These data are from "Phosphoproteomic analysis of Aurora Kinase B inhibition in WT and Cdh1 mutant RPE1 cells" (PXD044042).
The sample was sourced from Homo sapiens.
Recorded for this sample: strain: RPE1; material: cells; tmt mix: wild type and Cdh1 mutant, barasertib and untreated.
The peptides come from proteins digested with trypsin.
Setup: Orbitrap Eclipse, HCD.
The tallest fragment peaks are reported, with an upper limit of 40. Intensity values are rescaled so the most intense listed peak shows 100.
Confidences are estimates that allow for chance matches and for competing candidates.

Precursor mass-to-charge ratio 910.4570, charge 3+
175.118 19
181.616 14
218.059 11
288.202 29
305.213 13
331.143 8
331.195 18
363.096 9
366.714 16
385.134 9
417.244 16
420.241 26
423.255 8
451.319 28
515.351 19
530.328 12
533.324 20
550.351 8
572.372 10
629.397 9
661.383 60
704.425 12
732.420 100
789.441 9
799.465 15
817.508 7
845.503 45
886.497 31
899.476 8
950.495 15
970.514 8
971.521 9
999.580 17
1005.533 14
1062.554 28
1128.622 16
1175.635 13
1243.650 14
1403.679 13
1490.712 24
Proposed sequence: (tmtpro)-DLQAIC(cam)GISC(cam)DELSSM(ox)VLELR [99%]
PTMs: a TMTpro tag on the N-terminus, carbamidomethylation on C6, carbamidomethylation on C10 and oxidation on M16
Chemical formula: C107[13C]7H194N28[15N]2O40S3
Calculated mass: 2728.3406 Da
Precursor error: +3.1 ppm
Explained intensity: 79%
Bond coverage: 14 of 20
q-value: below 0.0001
Taxon: Homo sapiens
Observed mass: 2728.349 Da
Order not fixed by the main ion series: S9-L13, S14-M16
Marked peaks:
ion	m/z
y1	175.118
int C(cam)G	218.059
y2	288.202
intact tag	305.213
int IC(cam)G	331.143
int SC(cam)D	363.096
y3	417.244
b1	420.241
y4	530.328
b2	533.324
y5	629.397
b3	661.383
a4	704.425
b4	732.420
y7-CH4SO	799.465
a5	817.508
b5	845.503
y8-CH4SO	886.497
y8	950.495
y9-CH4SO	999.580
b6	1005.533
b7	1062.554
y10-CH4SO	1128.622
b8	1175.635
y11-CH4SO	1243.650
y12-CH4SO	1403.679
y13-CH4SO	1490.712